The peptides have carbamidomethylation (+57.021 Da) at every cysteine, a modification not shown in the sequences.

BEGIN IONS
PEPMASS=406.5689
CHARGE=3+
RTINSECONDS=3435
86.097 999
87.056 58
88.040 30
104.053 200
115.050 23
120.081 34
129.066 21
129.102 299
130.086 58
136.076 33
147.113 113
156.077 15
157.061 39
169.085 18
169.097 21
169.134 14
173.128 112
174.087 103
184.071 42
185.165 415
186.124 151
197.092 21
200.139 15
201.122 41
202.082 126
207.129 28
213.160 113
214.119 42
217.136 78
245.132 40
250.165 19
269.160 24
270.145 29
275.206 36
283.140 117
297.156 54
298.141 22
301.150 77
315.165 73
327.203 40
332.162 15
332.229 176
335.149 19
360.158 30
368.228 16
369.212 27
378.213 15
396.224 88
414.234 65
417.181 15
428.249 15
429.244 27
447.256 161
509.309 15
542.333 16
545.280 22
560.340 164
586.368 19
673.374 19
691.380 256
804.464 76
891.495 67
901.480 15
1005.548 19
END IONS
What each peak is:
| m/z | ion |
|---|---|
| 86.097 | imm(L/I) |
| 185.165 | a2 |
| 129.102 | y1-H2O |
| 691.380 | y6 |
| 104.053 | imm(M) |
| 332.229 | y3 |
| 560.340 | y5 |
| 447.256 | y4 |
| 186.124 | int. GK |
| 202.082 | int. NS |
| 283.140 | int. VNS-H2O |
| 213.160 | b2 |
| 147.113 | y1 |
| 173.128 | int. SI-CO |
| 174.087 | int. NS-CO |
| 396.224 | b4-H2O |
| 217.136 | int. IM-CO |
| 301.150 | int. VNS |
| 804.464 | y7 |
| 315.165 | int. NSI |
| 891.495 | y8 |
| 414.234 | b4 |
| 87.056 | imm(N) |
| 130.086 | y1-NH3 |
| 297.156 | int. NSI-H2O |
| 214.119 | int. VN |
| 184.071 | int. NS-H2O |
| 201.122 | int. SI |
| 245.132 | int. IM |
| 327.203 | b3 |
| 275.206 | y2 |
| 88.040 | imm(D) |
| 360.158 | int. MLD |
| 429.244 | y4-H2O |
| 1005.548 | y9 |
| 673.374 | y6-H2O |
| 542.333 | y5-H2O |
| 509.309 | b5-H2O |
| 332.162 | int. SIM |
| 417.181 | int. MLDG |
Potential peptides: {"LVNSIMLDGKK": "99%"}
PTMs: none | Matched intensity: 90% | Observed mass: 1216.685 Da

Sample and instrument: Sample conditions: organism: human gut metagenome; material: feces; clinical group: idiopathic REM sleep behaviour disorder. Cleavage enzyme: trypsin. Acquisition was done on Q Exactive HF.